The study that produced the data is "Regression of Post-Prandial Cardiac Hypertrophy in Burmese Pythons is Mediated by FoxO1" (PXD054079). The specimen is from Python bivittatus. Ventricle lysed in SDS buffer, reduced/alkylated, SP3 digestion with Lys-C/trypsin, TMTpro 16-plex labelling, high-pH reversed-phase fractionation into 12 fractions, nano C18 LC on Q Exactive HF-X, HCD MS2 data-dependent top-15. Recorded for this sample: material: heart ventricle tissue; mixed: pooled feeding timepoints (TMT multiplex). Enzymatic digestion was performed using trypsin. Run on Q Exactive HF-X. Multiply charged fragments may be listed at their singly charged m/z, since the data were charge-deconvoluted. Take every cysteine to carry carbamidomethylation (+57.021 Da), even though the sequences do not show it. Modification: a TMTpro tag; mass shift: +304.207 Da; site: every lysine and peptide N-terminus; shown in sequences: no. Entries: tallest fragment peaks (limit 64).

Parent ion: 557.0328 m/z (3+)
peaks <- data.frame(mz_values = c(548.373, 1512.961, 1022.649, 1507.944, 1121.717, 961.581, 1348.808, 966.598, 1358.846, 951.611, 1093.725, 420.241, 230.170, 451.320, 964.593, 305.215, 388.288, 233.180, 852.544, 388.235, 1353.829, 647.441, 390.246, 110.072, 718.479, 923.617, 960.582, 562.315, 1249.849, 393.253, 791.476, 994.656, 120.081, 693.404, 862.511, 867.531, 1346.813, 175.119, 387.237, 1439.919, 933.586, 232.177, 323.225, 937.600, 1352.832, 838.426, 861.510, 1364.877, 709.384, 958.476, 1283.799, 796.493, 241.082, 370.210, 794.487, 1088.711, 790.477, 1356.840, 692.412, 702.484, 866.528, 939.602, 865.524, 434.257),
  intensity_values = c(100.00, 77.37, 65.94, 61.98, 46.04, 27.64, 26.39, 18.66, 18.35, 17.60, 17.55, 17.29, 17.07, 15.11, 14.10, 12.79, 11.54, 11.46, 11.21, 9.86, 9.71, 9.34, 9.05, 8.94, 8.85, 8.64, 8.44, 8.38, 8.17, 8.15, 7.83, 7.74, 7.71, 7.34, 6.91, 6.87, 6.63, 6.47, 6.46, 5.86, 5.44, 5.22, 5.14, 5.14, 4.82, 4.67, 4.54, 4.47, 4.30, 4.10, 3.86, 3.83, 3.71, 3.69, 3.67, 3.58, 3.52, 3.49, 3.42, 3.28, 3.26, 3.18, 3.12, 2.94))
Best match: DKVAVPK (99%)
PTMs: only the fixed ones | Elemental formula: C58[13C]21H136N12[15N]6O19 | Monoisotopic mass: 1668.0756 Da | Precursor error: +0.6 ppm | Intensity explained: 41% | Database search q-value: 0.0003 | Source protein: Endonuclease domain-containing 1 protein (ENDOD1, A0A9F2R5K4) | Observed mass: 1668.077 Da | Order not fixed by the main ion series: none
Interpreted peaks: 451.320 [y1+]; 548.373 [y2+]; 647.441 [y3+]; 718.479 [y4+]; 1249.849 [y6+]; 420.241 [b1+]; 852.544 [b2+]; 951.611 [b3+]; 1022.649 [b4+]; 1121.717 [b5+]; 923.617 [a3+]; 994.656 [a4+]; 1093.725 [a5+]; 702.484 [int(KVAV)]; 305.215 [whole tag]